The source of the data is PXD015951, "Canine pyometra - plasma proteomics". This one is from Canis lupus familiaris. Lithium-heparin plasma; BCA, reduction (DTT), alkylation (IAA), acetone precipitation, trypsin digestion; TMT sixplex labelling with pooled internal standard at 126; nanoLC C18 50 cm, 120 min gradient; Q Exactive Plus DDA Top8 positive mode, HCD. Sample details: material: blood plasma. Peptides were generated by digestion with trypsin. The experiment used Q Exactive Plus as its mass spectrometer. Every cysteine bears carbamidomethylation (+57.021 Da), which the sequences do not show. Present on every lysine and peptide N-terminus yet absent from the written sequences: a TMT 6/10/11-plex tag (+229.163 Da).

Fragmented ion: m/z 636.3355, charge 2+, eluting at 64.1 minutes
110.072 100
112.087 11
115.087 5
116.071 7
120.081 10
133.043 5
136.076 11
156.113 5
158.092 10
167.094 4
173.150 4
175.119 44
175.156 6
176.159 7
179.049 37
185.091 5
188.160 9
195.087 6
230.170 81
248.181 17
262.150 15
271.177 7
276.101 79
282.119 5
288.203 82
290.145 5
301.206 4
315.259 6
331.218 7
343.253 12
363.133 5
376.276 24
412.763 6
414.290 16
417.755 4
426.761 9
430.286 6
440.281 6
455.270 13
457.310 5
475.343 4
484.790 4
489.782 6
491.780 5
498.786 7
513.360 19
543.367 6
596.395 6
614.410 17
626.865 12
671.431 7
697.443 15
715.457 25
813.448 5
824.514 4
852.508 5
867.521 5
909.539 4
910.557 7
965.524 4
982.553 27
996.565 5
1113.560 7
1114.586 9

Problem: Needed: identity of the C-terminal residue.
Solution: Cysteine [C].

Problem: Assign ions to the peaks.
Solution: immonium H = 110.072, intact tag = 230.170, y2 = 276.101, y1 = 179.049, b5 = 715.457, b3 = 513.360, b4 = 614.410, b2 = 414.290, b5-H2O = 697.443, b7 2+ = 455.270, b1 = 343.253, b6 2+ = 426.761, b8 2+ = 498.786, int HG = 195.087, b4-H2O = 596.395, b8-H2O 2+ = 489.782, a1 = 315.259, y3 = 363.133, b6 = 852.508, immonium C(cam) = 133.043, int SP = 185.091, b8 = 996.565, int HGS = 282.119, b6-H2O 2+ = 417.755, b7 = 909.539, int HG-CO = 167.094, a6 = 824.514

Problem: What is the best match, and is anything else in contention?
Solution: LAVTTHGSPC, confident

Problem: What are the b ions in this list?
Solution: b1, b2, b3, b4, b5, b6, b7 and b8.